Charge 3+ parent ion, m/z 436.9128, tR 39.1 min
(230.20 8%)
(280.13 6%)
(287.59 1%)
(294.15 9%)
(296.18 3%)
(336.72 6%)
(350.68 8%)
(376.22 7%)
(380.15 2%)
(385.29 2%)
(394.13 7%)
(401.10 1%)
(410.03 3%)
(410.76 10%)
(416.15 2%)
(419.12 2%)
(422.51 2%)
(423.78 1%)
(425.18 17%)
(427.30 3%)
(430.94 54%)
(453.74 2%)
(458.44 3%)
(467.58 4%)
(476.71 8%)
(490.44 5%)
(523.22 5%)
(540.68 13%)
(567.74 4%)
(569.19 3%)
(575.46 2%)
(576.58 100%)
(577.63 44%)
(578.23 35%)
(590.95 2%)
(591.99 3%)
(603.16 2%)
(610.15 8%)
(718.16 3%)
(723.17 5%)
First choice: (tmt)-EMLDTNK(tmt) (moderate)
Precursor neutral mass: 1307.717 Da
Explained peaks: 376.22 y1; 350.68 b4-H2O 2+; 575.46 a3; 430.94 p-H2O 3+

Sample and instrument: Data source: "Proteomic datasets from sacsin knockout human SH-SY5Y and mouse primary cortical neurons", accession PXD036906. This sample is of Mus musculus origin. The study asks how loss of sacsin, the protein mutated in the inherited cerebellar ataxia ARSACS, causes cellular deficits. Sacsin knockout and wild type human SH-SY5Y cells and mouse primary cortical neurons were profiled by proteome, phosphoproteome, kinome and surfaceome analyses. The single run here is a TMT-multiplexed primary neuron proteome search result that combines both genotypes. The protease used was trypsin. Peptides were fragmented with CID. Fragment masses are of low resolution, good to about 0.5 m/z.